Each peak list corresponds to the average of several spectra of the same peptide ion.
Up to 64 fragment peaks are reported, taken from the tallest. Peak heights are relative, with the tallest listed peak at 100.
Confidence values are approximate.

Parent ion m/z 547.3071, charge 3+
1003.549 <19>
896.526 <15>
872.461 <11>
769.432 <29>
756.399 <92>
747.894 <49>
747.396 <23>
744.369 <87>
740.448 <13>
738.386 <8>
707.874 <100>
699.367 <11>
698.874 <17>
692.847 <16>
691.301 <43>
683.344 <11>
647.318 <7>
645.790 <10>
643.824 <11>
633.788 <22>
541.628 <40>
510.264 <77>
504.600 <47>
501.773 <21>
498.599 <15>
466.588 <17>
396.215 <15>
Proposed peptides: {"KPPLNAFKPHPEHK": "very high"}
PTMs: none | Share of listed intensity explained: 67% | Backbone bonds with an ion: 7 of 13
Identified fragments: y4 510.26, y5 647.32, y6 744.37, y7 872.46, y12²⁺ 707.87, y13²⁺ 756.40, y13³⁺ 504.60, b8 896.53, b13²⁺ 747.40, y12-H2O²⁺ 698.87, y12-NH3²⁺ 699.37, b13-H2O²⁺ 738.39, prec-NH3³⁺ 541.63, internal PLNA 396.22

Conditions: Material from Zea mays was analysed. Fragmentation = CID.